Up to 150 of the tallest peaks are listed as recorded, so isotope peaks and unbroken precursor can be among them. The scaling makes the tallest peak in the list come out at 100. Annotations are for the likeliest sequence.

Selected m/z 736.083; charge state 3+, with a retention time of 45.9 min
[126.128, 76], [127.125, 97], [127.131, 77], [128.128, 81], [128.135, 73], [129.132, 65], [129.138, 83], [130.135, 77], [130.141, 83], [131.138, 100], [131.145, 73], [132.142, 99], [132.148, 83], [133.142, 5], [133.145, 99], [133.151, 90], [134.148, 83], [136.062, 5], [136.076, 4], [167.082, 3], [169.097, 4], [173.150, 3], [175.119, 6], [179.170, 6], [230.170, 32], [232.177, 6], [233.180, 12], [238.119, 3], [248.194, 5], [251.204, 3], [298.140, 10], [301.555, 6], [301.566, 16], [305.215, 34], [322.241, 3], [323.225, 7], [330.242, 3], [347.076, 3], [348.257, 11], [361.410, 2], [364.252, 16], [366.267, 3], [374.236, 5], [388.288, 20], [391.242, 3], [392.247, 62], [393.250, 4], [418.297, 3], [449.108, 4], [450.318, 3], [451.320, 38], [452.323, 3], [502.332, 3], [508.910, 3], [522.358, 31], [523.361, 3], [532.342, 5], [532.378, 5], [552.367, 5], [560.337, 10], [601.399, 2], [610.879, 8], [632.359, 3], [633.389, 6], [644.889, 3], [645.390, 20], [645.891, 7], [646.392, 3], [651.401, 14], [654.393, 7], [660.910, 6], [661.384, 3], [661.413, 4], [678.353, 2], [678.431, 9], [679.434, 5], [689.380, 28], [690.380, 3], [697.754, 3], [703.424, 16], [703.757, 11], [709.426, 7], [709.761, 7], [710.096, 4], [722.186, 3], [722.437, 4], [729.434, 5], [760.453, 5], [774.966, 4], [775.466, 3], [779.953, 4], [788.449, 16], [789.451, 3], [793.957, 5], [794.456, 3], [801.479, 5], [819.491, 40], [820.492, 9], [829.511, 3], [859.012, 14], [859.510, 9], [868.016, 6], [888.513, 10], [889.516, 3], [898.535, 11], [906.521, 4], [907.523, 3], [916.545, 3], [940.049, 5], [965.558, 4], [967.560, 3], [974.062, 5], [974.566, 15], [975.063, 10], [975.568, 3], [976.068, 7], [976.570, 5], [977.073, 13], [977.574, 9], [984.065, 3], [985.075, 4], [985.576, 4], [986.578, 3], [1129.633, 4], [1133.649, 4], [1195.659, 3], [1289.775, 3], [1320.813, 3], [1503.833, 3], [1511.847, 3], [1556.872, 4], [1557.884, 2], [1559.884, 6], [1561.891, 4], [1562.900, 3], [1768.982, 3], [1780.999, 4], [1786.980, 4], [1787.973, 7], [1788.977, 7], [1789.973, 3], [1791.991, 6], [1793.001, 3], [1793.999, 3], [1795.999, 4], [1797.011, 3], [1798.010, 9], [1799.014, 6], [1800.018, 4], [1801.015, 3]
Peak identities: 126.13 (reporter ion) | 127.13 (reporter ion) | 127.13 (reporter ion) | 128.13 (reporter ion) | 128.14 (reporter ion) | 129.13 (reporter ion) | 129.14 (reporter ion) | 130.14 (reporter ion) | 130.14 (reporter ion) | 131.14 (reporter ion) | 131.15 (reporter ion) | 132.14 (reporter ion) | 132.15 (reporter ion) | 133.14 (reporter ion) | 133.15 (reporter ion) | 133.15 (reporter ion) | 134.15 (reporter ion) | 169.10 (int PA) | 298.14 (int PAE) | 305.22 (cleaved tag) | 364.25 (a1) | 392.25 (b1) | 393.25 (b1 M+1) | 451.32 (y1) | 452.32 (y1 M+1) | 522.36 (y2) | 523.36 (y2 M+1) | 532.34 (a3) | 532.38 (int VK(+304.21)) | 560.34 (b3) | 610.88 (b6²⁺) | 633.39 (y3-H2O) | 645.39 (b7-H3PO4²⁺) | 645.89 (b7-H3PO4²⁺ M+1) | 646.39 (b7-H3PO4²⁺ M+2) | 651.40 (y3) | 660.91 (y7-H3PO4²⁺) | 661.38 (a4) | 661.41 (y7-H3PO4²⁺ M+1) | 689.38 (b4) | 690.38 (b4 M+1) | 703.42 (precursor-H3PO4³⁺) | 703.76 (precursor-H3PO4³⁺ M+1) | 722.44 (y4) | 729.43 (b9-H3PO4²⁺) | 760.45 (a5) | 774.97 (y9-H3PO4²⁺) | 775.47 (y9-H3PO4²⁺ M+1) | 788.45 (b5) | 789.45 (b5 M+1) | 793.96 (b10-H3PO4²⁺) | 794.46 (b10-H3PO4²⁺ M+1) | 801.48 (y5-H2O) | 819.49 (y5) | 820.49 (y5 M+1) | 829.51 (int PAEVK(+304.21)) | 859.01 (y11-H3PO4²⁺) | 859.51 (y11-H3PO4²⁺ M+1) | 888.51 (y6-H3PO4) | 889.52 (y6-H3PO4 M+1) | 1289.78 (b7-H3PO4) | 1320.81 (y7-H3PO4)
Top candidate: (+304.21)-SPAEVK(+304.21)S(+79.97)PAEAK(+304.21)
Match confidence: 99%
Modified residues: a TMTpro tag on the N-terminus, a TMTpro tag on K6, phosphorylation on S7 and a TMTpro tag on K12
Molecular formula: C76[13C]21H164N17[15N]6O31P
Calculated mass: 2205.2228 Da
Share of listed intensity explained: 80%
Bonds covered: 10 of 11
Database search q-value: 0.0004
Organism: Mus musculus
Residues whose order the peaks leave open: P2-A3

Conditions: The sample analysed here came from Mus musculus. The enzyme used for digestion was trypsin. Acquisition details: instrument Q Exactive HF, fragmentation HCD.